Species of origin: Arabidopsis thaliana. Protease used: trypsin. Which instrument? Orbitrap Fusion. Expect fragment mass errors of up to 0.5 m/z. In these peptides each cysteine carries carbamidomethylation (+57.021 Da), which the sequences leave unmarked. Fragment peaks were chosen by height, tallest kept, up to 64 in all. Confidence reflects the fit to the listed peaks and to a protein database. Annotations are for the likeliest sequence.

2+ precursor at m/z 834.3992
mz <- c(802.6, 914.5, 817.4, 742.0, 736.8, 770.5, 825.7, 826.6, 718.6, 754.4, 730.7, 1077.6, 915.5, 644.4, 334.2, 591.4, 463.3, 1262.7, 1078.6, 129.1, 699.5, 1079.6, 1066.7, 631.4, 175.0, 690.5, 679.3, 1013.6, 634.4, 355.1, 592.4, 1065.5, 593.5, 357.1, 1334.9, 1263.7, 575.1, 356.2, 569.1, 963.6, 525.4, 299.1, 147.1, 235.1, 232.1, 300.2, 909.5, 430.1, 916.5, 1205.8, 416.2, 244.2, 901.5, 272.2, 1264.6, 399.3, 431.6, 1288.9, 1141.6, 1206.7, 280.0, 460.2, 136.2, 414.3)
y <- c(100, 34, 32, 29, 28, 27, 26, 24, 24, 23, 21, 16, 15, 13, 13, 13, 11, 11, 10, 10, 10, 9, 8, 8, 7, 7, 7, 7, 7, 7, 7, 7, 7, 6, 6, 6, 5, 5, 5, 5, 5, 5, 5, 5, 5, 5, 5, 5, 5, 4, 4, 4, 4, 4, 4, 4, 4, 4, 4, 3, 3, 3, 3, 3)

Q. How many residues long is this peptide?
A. Its length is 14 residues.

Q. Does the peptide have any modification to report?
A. Yes. On the peptide: oxidation on M1 and oxidation on M11.

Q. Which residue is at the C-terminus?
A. R, arginine.

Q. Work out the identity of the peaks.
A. 914.5 y8; 817.4 y7; 825.7 precursor-H2O(2+); 754.4 b6; 1077.6 y9; 915.5 y8+i; 334.2 b3; 591.4 b5; 463.3 b4; 1078.6 y9+i; 175.0 y1; 1334.9 y11; 235.1 b2; 232.1 y2; 1205.8 y10; 1206.7 y10+i; 136.2 imm Y

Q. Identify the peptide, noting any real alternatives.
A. M(ox)SVEKYPNNPM(ox)LGR
Assignment confidence: almost certain